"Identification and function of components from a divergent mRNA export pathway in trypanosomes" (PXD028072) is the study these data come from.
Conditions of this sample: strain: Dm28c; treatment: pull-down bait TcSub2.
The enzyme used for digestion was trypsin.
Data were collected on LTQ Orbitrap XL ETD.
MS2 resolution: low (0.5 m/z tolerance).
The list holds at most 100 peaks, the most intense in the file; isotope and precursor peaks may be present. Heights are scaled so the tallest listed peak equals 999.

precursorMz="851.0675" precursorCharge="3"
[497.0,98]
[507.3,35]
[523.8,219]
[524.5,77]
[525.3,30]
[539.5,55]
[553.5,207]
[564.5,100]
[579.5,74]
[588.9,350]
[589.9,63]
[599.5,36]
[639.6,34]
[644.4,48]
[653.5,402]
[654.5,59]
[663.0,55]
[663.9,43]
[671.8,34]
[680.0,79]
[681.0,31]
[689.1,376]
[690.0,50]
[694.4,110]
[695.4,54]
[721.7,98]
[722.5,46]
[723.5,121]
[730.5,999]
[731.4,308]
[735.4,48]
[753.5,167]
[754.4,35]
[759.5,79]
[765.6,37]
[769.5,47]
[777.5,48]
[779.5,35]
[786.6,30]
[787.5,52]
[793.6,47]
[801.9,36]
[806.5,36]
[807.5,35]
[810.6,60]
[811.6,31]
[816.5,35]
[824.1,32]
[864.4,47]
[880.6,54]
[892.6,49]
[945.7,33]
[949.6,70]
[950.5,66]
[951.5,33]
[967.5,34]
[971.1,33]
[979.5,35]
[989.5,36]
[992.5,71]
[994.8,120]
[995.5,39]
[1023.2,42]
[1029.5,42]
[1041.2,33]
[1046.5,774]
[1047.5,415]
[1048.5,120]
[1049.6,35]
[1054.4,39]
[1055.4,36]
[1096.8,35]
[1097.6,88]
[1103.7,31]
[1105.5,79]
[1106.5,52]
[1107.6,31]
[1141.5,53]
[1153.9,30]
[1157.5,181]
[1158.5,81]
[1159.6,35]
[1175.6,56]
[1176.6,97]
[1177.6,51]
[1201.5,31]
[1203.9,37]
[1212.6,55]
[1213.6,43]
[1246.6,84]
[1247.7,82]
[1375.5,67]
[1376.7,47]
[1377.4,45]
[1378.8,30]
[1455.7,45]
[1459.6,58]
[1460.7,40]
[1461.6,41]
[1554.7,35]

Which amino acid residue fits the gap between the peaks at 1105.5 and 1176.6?
The gap amounts to 71.1; the matching residue is alanine (A) at residue mass 71.0.

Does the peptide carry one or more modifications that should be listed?
Yes. What should be reported: formylation on T13.

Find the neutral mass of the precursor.
Neutral mass: 2550.181 Da; formula: (m/z − 1.00728) × 3.

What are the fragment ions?
507.3 y_4 | 564.5 y_5 +G | 777.5 y_7 +NV | 892.6 y_8 +D | 949.6 y_9 +G | 1046.5 y_10 +P | 523.8 y_10^2 | 1175.6 y_11 +T(fo) | 1246.6 y_12 +A | 1375.5 y_13 +E | 735.4 b_6 | 864.4 b_7 +E | 992.5 b_8 +Q | 497.0 b_8^2 | 1105.5 b_9 +L | 553.5 b_9^2 | 1176.6 b_10 +A | 653.5 b_11^2 +E | 689.1 b_12^2 +A | 753.5 b_13^2 +T(fo) | 994.8 b_18^2 | 1157.5 y_11-18 | 1047.5 y_10 iso1 | 1106.5 b_9 iso1 | 1158.5 y_11-18 iso1 | 1177.6 b_10 iso1 | 1247.7 y_12 iso1

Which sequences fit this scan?
SIEMHHEQLAEAT(fo)PGDNVGFNVK
Estimated probability: 0.90

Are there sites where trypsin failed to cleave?
No site was missed.

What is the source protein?
Elongation factor 1-alpha (Ef-1-alpha) (TCDM_04654, V5DGZ5), residues 279 to 301.